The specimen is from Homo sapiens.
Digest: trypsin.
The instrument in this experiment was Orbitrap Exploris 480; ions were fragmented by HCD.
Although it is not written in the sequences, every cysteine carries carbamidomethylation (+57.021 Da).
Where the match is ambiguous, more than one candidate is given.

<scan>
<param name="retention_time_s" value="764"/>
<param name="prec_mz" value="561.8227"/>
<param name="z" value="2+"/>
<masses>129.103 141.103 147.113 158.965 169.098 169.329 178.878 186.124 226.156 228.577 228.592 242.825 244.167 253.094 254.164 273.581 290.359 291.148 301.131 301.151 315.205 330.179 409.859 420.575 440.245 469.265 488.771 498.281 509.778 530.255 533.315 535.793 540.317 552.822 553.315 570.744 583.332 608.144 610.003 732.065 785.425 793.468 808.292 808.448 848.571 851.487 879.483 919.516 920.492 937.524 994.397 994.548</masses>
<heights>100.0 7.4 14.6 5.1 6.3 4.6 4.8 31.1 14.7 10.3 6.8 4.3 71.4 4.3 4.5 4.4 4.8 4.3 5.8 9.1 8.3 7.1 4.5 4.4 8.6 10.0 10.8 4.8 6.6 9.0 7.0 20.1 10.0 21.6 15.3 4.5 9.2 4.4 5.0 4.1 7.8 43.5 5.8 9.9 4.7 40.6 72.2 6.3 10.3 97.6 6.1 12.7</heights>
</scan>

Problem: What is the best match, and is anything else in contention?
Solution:
  GKGSPRPQAPK (firm)

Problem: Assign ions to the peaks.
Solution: 147.113 is y1, 244.167 is y2, 315.205 is y3, 540.317 is y5, 793.468 is y7, 937.524 is y9, 469.265 is y9^2+, 533.315 is y10^2+, 186.124 is b2, 330.179 is b4, 583.332 is b6, 808.448 is b8, 879.483 is b9, 440.245 is b9^2+, 488.771 is b10^2+, 129.103 is y1-H2O, 226.156 is y2-H2O, 919.516 is y9-H2O, 920.492 is y9-NH3, 169.098 is b2-NH3, 851.487 is a9, 552.822 is parent-H2O^2+, 553.315 is parent-NH3^2+, 254.164 is internal PR

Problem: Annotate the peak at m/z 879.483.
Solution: What appears at m/z 879.483 is b9, namely the first 9 residues (GKGSPRPQA), charge 1+.

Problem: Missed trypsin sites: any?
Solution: No cut occurred after K2, so the count is 1.